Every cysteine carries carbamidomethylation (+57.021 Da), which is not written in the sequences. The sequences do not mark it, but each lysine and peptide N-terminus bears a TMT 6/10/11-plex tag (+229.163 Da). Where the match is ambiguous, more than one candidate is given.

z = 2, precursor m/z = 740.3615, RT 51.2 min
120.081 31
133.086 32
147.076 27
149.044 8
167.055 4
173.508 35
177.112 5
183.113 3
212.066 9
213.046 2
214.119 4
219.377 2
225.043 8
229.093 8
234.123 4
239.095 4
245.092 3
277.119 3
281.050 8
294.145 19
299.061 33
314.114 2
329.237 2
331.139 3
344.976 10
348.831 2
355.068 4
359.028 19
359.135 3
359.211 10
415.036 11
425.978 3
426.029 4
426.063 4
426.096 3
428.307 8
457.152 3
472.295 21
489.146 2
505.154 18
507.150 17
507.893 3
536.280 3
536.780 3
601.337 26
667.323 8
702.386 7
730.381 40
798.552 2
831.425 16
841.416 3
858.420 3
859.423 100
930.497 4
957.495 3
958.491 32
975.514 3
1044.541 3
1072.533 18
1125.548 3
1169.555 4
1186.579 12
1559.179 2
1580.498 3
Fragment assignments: y1 147.076, y2 294.145, b1 359.211, b2 472.295, b3 601.337, b4 730.381, b5 859.423, b6 958.491, b7 1072.533, b8 1186.579, y2-NH3 277.119, b5-H2O 841.416, b8-NH3 1169.555, a4 702.386, a5 831.425, a6 930.497, a7 1044.541, int. VN 214.119, int. NN 229.093, imm F 120.081
Peptide candidates:
1. ELEEEVNNFQ (99%)
PTMs: only the fixed ones
Formula: C61[13C]4H99N14[15N]O24
Calculated monoisotopic mass: 1478.7092 Da
Bonds covered: 9 of 9
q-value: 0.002
Species: Homo sapiens
Cleavage: one end was not made by the enzyme

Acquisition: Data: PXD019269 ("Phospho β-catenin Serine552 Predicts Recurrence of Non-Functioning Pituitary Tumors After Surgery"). The sample was obtained from Homo sapiens. SDS lysis of frozen tumour tissue, pooling per subgroup, trypsin digestion, TMT 4-plex labelling, basic pH RP fractionation into 12 fractions, TiO2 phosphopeptide enrichment; nanoLC-MS/MS on Orbitrap Fusion/Velos, HCD, data-dependent. The sample: material: pituitary tumour tissue; clinical group: non-functioning pituitary tumour; extract: TiO2 phosphopeptide enrichment; tmt channels: non-invasive/non-recurrent (126), invasive (127, 129), recurrent (130); fraction: bRPLC fraction 1. Digestion: trypsin. Precursor fragmentation: HCD.